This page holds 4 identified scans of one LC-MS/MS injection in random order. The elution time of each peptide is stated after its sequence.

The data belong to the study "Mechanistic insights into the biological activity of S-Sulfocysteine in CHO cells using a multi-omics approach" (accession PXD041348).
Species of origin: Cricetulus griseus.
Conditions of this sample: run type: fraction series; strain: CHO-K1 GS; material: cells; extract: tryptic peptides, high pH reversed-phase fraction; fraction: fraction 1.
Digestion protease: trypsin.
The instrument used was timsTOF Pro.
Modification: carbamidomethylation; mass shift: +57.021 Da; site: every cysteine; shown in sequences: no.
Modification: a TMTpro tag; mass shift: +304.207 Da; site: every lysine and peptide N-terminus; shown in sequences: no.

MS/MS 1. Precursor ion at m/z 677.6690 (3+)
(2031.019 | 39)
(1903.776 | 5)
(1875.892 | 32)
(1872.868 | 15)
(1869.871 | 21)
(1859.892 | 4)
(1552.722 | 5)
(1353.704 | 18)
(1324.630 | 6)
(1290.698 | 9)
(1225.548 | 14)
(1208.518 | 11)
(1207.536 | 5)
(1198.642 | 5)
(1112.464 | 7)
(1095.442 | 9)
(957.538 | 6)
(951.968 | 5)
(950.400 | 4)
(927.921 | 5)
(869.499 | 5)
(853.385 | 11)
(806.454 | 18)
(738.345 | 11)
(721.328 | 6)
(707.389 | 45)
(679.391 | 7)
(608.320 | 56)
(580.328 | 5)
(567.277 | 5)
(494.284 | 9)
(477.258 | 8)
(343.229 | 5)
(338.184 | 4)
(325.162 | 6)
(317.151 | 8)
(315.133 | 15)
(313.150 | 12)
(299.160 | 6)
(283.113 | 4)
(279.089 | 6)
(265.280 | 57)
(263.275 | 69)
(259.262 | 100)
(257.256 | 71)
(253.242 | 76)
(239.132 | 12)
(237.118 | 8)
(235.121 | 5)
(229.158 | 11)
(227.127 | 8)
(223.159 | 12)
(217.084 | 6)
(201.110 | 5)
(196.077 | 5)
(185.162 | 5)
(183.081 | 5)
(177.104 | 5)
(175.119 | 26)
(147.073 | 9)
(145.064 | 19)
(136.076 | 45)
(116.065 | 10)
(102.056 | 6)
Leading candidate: SSEVVLSGDDEDYRR
Assignment confidence: 0.99
Fragment annotation: b3 = 608.320, b4 = 707.389, imm Y = 136.076, y1 = 175.119, b5 = 806.454, y10 = 1225.548, y3-NH3^2+ = 239.132, y6 = 853.385, y5 = 738.345, y10-NH3 = 1208.518, y3 = 494.284, y9-NH3 = 1095.442, y3-NH3 = 477.258, y9 = 1112.464, a4 = 679.391, y5-NH3 = 721.328, imm E = 102.056, y11 = 1324.630, y13 = 1552.722, y10-H2O = 1207.536, a3 = 580.328, y7-H2O = 950.400
Recorded at 69.0 min

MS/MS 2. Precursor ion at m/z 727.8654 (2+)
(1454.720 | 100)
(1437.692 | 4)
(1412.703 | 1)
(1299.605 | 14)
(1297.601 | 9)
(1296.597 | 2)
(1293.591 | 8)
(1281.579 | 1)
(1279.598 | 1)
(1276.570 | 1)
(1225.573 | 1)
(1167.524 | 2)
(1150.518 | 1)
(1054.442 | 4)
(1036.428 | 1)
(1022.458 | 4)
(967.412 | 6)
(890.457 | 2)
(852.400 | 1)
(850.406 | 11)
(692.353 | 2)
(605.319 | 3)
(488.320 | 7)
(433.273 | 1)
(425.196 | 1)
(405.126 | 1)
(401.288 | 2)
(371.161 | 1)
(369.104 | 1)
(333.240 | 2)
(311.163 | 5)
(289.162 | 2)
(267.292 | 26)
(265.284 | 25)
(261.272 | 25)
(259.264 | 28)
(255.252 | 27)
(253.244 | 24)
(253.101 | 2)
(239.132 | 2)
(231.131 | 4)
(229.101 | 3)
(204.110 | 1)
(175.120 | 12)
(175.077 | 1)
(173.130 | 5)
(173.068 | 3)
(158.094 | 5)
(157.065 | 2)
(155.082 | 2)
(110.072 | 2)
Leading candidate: QGDSCDSIIR
Assignment confidence: 0.99
Fragment annotation: prec = 1454.720, y1 = 175.120, y7 = 850.406, y4 = 488.320, b6 = 967.412, y1-NH3 = 158.094, y9 = 1022.458, b7 = 1054.442, b3 = 605.319, b4 = 692.353, y3 = 401.288, b8 = 1167.524, b1 = 433.273, b7-H2O = 1036.428
Recorded at 59.3 min

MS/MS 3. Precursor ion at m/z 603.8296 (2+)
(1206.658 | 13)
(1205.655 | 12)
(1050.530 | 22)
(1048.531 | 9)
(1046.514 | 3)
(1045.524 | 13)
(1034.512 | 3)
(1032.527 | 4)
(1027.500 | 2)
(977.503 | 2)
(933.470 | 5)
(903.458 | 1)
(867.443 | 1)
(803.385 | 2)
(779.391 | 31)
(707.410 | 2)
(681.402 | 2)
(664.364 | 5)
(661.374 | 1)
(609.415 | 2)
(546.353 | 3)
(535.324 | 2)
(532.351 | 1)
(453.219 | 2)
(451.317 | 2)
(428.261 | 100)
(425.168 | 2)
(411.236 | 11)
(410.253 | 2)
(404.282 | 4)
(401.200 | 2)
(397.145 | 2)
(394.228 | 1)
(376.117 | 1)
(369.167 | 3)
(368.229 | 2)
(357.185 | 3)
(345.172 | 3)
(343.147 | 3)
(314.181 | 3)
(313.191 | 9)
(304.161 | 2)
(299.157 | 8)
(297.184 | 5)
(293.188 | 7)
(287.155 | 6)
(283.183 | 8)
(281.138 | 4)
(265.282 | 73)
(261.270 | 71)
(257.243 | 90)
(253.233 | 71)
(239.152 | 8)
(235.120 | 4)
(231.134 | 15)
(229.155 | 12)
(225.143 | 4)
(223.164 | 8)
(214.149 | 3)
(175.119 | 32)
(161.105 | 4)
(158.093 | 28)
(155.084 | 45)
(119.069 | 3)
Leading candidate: VMEDPGVR
Assignment confidence: 0.99
Fragment annotation: y4 = 428.261, y1 = 175.119, b4 = 779.391, y1-NH3 = 158.093, y4-NH3 = 411.236, b3 = 664.364, b6 = 933.470, b1 = 404.282, b7 = 1032.527, y3-NH3 = 314.181, y4-H2O = 410.253, b2 = 535.324, int MED = 376.117
Recorded at 67.7 min

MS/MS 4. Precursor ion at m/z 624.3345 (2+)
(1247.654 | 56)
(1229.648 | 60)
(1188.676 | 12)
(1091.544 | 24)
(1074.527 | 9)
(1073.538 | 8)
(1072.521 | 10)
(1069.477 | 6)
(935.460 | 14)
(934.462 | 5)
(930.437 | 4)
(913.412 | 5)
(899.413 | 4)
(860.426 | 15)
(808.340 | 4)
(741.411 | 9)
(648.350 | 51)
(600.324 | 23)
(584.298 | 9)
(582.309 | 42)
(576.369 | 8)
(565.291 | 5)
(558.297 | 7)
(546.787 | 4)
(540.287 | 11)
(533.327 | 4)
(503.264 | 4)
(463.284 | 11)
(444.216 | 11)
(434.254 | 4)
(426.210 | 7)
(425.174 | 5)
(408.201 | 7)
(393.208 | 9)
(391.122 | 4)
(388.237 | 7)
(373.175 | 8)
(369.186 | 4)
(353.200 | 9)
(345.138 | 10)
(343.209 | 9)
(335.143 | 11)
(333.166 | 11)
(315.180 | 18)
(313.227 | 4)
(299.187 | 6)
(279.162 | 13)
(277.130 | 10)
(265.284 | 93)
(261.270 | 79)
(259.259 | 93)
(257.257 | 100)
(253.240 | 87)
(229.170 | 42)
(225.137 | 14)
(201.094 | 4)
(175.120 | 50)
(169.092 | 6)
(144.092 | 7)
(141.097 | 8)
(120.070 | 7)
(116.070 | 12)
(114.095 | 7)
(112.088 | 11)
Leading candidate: EVDPDGRR
Assignment confidence: 0.98
Fragment annotation: prec = 1247.654, b3 = 648.350, y1 = 175.120, y5-H2O = 582.309, y5 = 600.324, b5 = 860.426, b7 = 1073.538, y3 = 388.237, b1 = 434.254, y4 = 503.264, b2 = 533.327
Recorded at 28.7 min